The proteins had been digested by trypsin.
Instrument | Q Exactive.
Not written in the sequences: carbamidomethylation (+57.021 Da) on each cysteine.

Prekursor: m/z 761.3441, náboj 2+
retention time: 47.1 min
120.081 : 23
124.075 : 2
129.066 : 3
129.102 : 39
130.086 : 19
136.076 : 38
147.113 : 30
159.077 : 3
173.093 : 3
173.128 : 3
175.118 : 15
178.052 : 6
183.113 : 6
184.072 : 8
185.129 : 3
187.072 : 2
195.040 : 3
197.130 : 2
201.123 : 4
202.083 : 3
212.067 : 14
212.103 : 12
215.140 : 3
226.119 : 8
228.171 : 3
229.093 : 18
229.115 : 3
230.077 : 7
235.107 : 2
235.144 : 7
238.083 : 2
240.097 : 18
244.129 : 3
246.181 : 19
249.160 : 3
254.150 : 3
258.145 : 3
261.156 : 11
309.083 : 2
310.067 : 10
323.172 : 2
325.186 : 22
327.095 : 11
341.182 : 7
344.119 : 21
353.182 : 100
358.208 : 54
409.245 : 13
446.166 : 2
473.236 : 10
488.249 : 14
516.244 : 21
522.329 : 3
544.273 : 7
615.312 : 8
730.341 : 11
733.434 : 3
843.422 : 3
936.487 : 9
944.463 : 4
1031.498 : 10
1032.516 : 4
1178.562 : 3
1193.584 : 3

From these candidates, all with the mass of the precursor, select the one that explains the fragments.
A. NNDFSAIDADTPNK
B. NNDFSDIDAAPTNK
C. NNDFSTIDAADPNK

Candidate C, NNDFSTIDAADPNK. Looking at matched b and y ions, we get 9 for A, 8 for B and 13 for C.

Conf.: 99%
Ions assigned:
147.11: y1
261.16: y2
358.21: y3
473.24: y4
544.27: y5
615.31: y6
730.34: y7
843.42: y8
944.46: y9
1031.50: y10
1178.56: y11
229.09: b2
344.12: b3
129.10: y1-H2O
130.09: y1-NH3
244.13: y2-NH3
341.18: y3-NH3
212.07: b2-NH3
327.10: b3-NH3
159.08: int(DA-CO)
187.07: int(DA)
197.13: int(TI-H2O)
202.08: int(ND-CO)
212.10: int(PN)
215.14: int(TI)
230.08: int(ND)
235.11: int(FS)
120.08: immonium F